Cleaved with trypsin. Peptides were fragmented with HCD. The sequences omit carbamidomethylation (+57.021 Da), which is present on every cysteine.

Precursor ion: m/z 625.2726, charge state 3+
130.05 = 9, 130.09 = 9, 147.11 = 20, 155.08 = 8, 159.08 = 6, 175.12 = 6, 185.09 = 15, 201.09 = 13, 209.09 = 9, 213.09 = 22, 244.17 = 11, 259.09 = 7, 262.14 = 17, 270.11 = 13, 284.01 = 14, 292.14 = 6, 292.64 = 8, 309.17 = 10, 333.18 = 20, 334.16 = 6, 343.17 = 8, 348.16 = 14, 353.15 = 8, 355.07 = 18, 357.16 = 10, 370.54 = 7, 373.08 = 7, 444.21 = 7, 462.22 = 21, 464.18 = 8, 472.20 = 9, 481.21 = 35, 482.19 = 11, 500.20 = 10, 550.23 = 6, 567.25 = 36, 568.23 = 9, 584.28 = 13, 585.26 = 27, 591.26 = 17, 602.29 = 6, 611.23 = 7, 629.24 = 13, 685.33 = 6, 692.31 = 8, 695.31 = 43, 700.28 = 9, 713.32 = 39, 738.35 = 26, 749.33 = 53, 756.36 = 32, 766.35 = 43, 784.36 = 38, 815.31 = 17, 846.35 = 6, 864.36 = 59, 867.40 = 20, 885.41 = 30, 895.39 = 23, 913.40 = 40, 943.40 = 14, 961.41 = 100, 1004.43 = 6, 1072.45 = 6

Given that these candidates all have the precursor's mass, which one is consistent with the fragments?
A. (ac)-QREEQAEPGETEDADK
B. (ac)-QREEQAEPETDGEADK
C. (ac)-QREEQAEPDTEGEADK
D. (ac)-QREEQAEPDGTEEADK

Choice D, (ac)-QREEQAEPDGTEEADK. Matching the b and y ions to the spectrum gives 11 for A, 12 for B, 13 for C and 15 for D.

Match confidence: confident, 99%
Interpreted peaks:
961.41 y9
864.36 y8
749.33 y7
766.35 b6-H2O
695.31 b5-H2O
913.40 b7
713.32 b5
784.36 b6
567.25 b4-H2O
481.21 y9++
756.36 a6
885.41 a7
585.26 b4
895.39 b7-H2O
213.09 PD internal
462.22 y4
147.11 y1
333.18 y3
591.26 y5
262.14 y2
185.09 PD-CO internal
348.16 b5-H2O++
943.40 y9-H2O
629.24 PDGTEE internal
201.09 AE internal
270.11 PDG internal
500.20 PDGTE internal
309.17 b2-H2O
357.16 b5++
472.20 y9-H2O++
130.09 y1-NH3
692.31 y6
259.09 EE internal
444.21 y4-H2O
846.35 y8-H2O
159.08 GT internal
685.33 a5
1072.45 y10-H2O